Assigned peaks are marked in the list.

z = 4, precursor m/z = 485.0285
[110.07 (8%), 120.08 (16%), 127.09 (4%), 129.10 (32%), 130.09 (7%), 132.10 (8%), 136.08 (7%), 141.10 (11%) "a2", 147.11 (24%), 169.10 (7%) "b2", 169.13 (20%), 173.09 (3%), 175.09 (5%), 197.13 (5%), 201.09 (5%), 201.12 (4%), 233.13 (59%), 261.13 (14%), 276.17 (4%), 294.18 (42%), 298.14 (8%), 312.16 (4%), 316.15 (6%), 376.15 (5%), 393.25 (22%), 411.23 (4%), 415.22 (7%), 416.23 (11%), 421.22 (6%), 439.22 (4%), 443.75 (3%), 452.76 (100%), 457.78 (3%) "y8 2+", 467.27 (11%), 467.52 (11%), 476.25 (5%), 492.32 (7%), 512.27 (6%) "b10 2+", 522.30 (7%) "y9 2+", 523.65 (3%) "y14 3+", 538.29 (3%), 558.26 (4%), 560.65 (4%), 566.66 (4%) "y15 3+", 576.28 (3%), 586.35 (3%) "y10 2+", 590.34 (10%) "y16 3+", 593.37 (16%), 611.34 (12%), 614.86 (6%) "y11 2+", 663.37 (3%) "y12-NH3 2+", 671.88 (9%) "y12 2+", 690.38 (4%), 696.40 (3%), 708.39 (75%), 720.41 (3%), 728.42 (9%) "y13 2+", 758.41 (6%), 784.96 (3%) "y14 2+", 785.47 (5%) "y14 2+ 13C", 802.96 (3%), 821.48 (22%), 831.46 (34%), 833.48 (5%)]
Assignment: APAEILNGKEISAQIRAR (0.90)
Elemental formula: C83H145N27O26 | Theoretical neutral mass: 1936.0854 Da | Precursor error: -0.3 ppm | Bond coverage: 9 of 17 | Protein match: C-1-tetrahydrofolate synthase, cytoplasmic (MTHFD1, P11586) | Protein positions: 2-19 | Taxon: Homo sapiens | Observed mass: 1936.085 Da | Residues whose order the peaks leave open: A1-P2, I11-R18
Apparently also in the isolation window: M(ox)LDTVVFK (2+), giving y1 147.11, b2 261.13, y2 294.18, b3 376.15, y3 393.25, y4 492.32, y5 593.37, y6 708.39, y7 821.48

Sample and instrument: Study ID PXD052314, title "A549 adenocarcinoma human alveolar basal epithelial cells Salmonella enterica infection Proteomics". Species in the dataset: Escherichia coli and Homo sapiens. The sample: strain: A549; material: cells. No enzymatic digestion preceded the measurement of these peptides. Instrument = Orbitrap Exploris 480; fragmentation = HCD.